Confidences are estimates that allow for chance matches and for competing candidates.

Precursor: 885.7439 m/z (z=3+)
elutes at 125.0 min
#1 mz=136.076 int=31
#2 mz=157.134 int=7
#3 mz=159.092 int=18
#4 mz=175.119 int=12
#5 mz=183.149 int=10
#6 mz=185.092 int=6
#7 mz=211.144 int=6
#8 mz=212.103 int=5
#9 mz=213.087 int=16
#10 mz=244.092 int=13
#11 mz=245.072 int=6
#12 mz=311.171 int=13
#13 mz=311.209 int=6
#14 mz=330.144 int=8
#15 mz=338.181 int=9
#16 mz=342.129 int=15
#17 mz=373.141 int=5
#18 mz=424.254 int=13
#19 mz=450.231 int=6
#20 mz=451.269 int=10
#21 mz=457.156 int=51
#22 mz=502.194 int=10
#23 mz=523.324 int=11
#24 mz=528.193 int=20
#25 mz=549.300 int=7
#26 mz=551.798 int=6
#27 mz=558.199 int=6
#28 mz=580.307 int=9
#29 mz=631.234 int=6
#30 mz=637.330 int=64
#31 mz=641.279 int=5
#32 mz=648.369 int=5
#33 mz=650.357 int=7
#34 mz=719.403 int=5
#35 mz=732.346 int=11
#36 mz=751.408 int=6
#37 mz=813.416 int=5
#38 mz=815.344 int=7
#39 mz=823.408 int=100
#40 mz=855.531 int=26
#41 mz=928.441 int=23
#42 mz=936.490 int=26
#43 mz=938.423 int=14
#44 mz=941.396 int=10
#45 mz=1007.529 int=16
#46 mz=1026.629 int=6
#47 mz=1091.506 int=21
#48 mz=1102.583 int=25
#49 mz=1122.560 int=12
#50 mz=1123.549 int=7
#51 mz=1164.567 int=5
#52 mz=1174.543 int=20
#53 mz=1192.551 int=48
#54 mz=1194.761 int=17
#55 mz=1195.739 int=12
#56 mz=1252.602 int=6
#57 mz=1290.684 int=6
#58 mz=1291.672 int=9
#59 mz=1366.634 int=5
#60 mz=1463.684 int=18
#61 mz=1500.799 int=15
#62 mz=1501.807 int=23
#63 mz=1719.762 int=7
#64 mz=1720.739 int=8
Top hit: LPGPDGLYDYTPDEDAIWGELYR [very high]
Precursor mass error: -2.9 ppm
Share of listed intensity explained: 64%
Neutral mass: 2654.210 Da
Fragment matches: 136.076 is Imm-Y | 159.092 is Imm-W | 175.119 is y1 | 183.149 is a2 | 185.092 is internal PD-CO | 211.144 is b2 | 213.087 is internal PD | 338.181 is y2 | 342.129 is internal PDE | 451.269 is y3 | 457.156 is internal PDED | 528.193 is internal PDEDA | 580.307 is y4 | 637.330 is y5 | 641.279 is internal PDEDAI | 650.357 is b7 | 732.346 is y12²⁺ | 813.416 is b8 | 823.408 is y6 | 928.441 is b9 | 936.490 is y7 | 1007.529 is y8 | 1091.506 is b10 | 1122.560 is y9 | 1174.543 is b11-H2O | 1192.551 is b11 | 1366.634 is y11 | 1463.684 is y12 | 1719.762 is b16

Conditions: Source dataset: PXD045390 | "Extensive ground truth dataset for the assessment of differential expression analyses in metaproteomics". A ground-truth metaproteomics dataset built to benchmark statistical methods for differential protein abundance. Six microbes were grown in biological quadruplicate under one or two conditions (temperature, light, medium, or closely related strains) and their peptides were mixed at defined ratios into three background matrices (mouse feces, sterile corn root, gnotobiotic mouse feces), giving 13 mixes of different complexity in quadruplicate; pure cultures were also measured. Digestion: trypsin. The peptide ions were fragmented by HCD; the mass spectrometer was Orbitrap Exploris 480.